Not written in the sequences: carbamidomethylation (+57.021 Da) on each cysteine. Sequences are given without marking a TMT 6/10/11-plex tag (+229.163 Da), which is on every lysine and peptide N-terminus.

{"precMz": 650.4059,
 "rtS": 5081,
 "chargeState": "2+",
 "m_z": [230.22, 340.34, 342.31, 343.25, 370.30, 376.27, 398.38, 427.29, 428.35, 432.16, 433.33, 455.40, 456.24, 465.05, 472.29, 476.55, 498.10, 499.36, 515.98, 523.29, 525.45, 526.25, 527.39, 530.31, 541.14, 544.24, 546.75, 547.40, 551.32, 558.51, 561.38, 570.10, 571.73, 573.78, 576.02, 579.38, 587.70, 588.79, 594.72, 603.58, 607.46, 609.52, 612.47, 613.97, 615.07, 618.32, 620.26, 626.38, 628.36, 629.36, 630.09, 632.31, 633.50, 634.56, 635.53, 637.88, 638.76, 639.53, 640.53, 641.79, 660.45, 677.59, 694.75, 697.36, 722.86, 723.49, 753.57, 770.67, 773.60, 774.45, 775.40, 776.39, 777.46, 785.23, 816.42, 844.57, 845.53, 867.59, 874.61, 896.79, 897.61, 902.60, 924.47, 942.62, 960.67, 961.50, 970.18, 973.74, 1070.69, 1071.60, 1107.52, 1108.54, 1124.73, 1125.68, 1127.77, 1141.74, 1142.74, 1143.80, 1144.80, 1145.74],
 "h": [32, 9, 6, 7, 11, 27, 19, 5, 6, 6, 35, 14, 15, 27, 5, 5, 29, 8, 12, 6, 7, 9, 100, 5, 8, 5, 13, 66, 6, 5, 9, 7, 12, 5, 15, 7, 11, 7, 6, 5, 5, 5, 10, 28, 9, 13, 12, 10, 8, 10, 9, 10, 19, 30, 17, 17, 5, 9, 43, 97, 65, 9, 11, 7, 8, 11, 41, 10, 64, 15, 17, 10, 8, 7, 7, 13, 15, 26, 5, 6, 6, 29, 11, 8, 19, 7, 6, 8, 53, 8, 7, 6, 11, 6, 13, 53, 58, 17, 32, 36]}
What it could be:
1. PAEILNGK (99%)
Monoisotopic mass: 1298.7964 Da; Precursor error: +0.7 ppm; Bond coverage: 7 of 7; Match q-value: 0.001; Protein match: C-1-tetrahydrofolate synthase, cytoplasmic (MTHFD1, P11586); Residues: 3-10; Species: Homo sapiens; Termini: one end was not made by the enzyme; Residues the ladder does not order: none
Fragment annotation: a2 (370.30), y1 (376.27), b2 (398.38), y2 (433.33), a3 (499.36), b3 (527.39), y3-NH3 (530.31), y3 (547.40), a4 (612.47), b4 (640.53), prec-H2O^2 (641.79), y4 (660.45), b5 (753.57), y5 (773.60), y5 iso1 (774.45), b6 (867.59), y6 (902.60), b7 (924.47), y7 (973.74)

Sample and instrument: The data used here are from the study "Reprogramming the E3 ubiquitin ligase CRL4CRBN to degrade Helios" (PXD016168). The sample under study is from Homo sapiens. Recorded for this sample: run type: fraction series; strain: Jurkat; material: cells; health: T-cell acute lymphoblastic leukemia cell line; time: 4 hours; tmt channels: vehicle (DMSO) x3, ALV1 1 µM, ALV2 1 µM; fraction: 21. Digestion protease: trypsin. Which instrument and fragmentation? Orbitrap Fusion Lumos and CID. Fragment tolerance: 0.5 m/z.